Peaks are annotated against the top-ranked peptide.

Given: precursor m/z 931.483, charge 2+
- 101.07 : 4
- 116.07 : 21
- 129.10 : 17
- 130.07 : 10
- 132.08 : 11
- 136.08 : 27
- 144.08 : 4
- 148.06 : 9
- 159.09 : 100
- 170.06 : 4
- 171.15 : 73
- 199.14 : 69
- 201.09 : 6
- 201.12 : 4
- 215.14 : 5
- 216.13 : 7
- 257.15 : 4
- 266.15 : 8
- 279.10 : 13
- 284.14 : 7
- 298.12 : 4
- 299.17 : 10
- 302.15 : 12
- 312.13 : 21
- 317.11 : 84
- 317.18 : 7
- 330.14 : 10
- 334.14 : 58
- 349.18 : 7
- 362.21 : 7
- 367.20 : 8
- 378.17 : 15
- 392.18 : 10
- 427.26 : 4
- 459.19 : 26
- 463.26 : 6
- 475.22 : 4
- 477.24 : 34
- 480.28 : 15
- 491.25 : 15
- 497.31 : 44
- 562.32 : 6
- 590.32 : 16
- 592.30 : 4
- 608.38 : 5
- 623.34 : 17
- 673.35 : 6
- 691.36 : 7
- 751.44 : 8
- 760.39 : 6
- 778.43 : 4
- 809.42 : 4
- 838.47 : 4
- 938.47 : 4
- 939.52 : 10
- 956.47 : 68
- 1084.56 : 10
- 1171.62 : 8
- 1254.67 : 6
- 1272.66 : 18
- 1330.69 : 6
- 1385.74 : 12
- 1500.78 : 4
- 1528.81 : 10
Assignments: 148.06 [y1 +E], 334.14 [y2 +W], 956.47 [y8], 1084.56 [y9 +K], 1272.66 [y11 +TS], 1385.74 [y12 +I], 1500.78 [y13 +D], 199.14 [b2 +VV], 362.21 [b3 +Y], 477.24 [b4 +D], 590.32 [b5 +I], 691.36 [b6 +T], 1171.62 [b11], 1528.81 [b14 +TIE(+14.02)], 459.19 [y3-18], 938.47 [y8-18], 673.35 [b6-18], 760.39 [b7-18], 1254.67 [b12-18], 171.15 [a2], 562.32 [a5], 215.14 [internal IT], 216.13 [internal SK], 257.15 [internal IE(+14.02)], 266.15 [internal PPA], 279.10 [internal YD], 367.20 [internal PPAT], 378.17 [internal VYD], 392.18 [internal YDI], 480.28 [internal PPATI], 491.25 [internal VYDI], 623.34 [internal PPATIE(+14.02)], 136.08 [immonium Y], 159.09 [immonium W]
Plausible peptides: {"VVYDITSKPPATIE(+14.02)WE": "very likely, 90%"}
Modifications: methylation on E14
Elemental formula: C87H132N18O27
Calculated mass: 1860.9509 Da
Cleavages seen: 10 of 15
Organism: Bacillus subtilis
Stretches of unproven order: P9-A11, T12-E14

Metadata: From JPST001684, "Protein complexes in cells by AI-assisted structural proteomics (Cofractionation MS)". The sample was prepared from Bacillus subtilis subsp. subtilis str. 168. The sample: strain: 168. Protein cleavage by trypsin. Instrument = Q Exactive.